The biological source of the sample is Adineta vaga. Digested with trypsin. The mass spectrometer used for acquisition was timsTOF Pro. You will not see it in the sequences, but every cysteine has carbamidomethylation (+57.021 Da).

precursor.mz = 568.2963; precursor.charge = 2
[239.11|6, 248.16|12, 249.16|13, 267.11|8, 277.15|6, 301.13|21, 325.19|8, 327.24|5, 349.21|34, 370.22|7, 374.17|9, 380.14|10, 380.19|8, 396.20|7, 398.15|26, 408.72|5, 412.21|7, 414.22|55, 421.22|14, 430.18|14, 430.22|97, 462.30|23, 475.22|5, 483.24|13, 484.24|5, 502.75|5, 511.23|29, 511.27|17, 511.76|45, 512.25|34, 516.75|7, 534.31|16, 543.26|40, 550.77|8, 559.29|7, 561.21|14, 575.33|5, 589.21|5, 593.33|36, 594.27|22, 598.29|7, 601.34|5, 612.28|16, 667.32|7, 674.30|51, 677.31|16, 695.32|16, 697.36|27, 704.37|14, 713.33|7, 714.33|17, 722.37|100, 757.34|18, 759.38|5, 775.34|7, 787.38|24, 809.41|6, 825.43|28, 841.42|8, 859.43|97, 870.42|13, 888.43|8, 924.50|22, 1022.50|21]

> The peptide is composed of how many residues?
The peptide is 9 residues long.

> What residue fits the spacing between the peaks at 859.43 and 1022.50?
For a gap of 163.07, the match is tyrosine (Y), with residue mass 163.06.

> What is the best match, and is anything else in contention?
- LYHEMITTK (confidence 0.99)

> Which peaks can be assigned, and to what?
int. HE-28 at 239.11, y2 at 248.16, a2 at 249.16, int. HE at 267.11, b2 at 277.15, int. YH at 301.13, y3 at 349.21, int. EMI at 374.17, int. HEM-18 at 380.14, b3-18 at 396.20, int. HEM at 398.15, b3 at 414.22, y7-18^2 at 421.22, y7^2 at 430.22, y4 at 462.30, int. EMIT at 475.22, y8-18^2 at 502.75, int. HEMI at 511.23, y8^2 at 511.76, b4 at 543.26, prec-18^2 at 559.29, int. YHEM at 561.21, y5-18 at 575.33, y5 at 593.33, b5 at 674.30, y6-18 at 704.37, y6 at 722.37, a6 at 759.38, b6 at 787.38, y7-18 at 841.42, y7 at 859.43, b7-18 at 870.42, b7 at 888.43, y8 at 1022.50

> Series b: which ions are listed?
b2, b3, b4, b5, b6 and b7.

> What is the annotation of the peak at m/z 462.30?
That's y4 at m/z 462.30, in other words the last 4 residues (ITTK), charge 1+.

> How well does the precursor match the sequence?
Computed m/z 568.2944, giving +3.3 ppm error.

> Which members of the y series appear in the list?
y2, y3, y4, y5, y6, y7 and y8.